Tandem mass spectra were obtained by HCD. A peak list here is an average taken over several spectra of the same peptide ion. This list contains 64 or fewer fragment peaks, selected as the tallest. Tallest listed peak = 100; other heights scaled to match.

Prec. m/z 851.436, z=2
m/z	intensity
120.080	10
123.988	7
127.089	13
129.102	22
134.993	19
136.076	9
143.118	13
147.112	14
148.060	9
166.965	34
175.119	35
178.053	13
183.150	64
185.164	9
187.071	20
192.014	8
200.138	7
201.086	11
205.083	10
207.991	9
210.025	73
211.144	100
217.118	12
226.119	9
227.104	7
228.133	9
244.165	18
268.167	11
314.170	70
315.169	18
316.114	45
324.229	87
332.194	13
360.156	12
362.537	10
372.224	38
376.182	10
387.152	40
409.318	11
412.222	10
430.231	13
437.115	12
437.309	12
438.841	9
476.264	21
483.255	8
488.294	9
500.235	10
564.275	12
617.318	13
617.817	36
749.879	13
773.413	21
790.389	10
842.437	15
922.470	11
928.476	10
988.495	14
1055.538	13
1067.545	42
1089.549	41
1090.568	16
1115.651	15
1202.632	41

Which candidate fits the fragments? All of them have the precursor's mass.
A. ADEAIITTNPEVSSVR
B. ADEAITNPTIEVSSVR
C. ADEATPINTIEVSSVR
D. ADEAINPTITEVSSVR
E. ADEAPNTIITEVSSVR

(A)
Compare the matched b and y ions: 9 for A, 6 for B, 4 for C, 6 for D and 4 for E.

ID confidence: very strong
Ions assigned:
mz,ion
175.119,y1
187.071,b2
314.170,int(EAI)
315.169,int(EAI) isotope
316.114,b3
387.152,b4
430.231,int(ITTN)
500.235,b5
773.413,y7
842.437,p-H2O++
988.495,y9
1089.549,y10
1090.568,y10 isotope
1202.632,y11